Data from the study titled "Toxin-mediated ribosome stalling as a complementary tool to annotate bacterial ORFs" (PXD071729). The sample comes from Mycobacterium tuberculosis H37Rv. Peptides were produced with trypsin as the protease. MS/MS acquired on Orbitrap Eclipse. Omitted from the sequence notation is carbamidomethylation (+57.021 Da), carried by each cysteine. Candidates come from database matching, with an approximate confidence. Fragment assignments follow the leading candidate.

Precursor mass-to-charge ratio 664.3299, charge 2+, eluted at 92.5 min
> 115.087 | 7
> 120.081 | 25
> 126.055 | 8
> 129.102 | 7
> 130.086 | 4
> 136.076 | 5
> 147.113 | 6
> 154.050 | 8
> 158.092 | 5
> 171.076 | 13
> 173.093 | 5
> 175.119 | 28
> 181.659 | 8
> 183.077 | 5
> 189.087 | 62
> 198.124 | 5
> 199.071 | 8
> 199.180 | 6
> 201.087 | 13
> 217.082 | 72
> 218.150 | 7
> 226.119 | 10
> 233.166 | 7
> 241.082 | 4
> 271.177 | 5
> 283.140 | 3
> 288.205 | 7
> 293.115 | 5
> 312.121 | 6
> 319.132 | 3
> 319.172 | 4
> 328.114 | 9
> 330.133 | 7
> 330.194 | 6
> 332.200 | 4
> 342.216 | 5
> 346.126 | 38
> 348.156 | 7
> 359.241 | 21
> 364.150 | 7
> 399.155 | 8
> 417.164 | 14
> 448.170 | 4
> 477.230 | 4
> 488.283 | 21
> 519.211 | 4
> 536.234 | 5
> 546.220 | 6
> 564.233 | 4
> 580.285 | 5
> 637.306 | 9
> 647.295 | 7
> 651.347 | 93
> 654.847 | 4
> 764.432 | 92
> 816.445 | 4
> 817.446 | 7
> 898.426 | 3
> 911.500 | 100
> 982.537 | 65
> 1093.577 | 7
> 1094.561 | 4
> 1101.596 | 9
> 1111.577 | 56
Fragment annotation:
911.50,y7
651.35,y5
764.43,y6
217.08,b2
982.54,y8
189.09,a2
1111.58,y9
346.13,b3
175.12,y1
120.08,F immonium
488.28,y4
359.24,y3
417.16,b4
201.09,int(EA)
328.11,b3-H2O
399.16,b4-H2O
199.07,b2-H2O
364.15,int(YEA)
348.16,int(EAF)
1093.58,y9-H2O
288.21,y2
330.13,int(EEA)
312.12,int(EEA-H2O)
546.22,b5-H2O
293.12,int(YE)
173.09,int(EA-CO)
136.08,Y immonium
536.23,a5
158.09,y1-NH3
183.08,int(EA-H2O)
271.18,y2-NH3
342.22,y3-NH3
1094.56,y9-NH3
564.23,b5
332.20,int(AFI)
Assignment: SEEAFIYEAIR 99%
Modifications: none
Precursor error: -0.3 ppm
Explained intensity: 83%
Backbone bonds with an ion: 9 of 10
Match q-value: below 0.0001
Precursor neutral mass: 1326.645 Da
Residues whose order the peaks leave open: S1-E2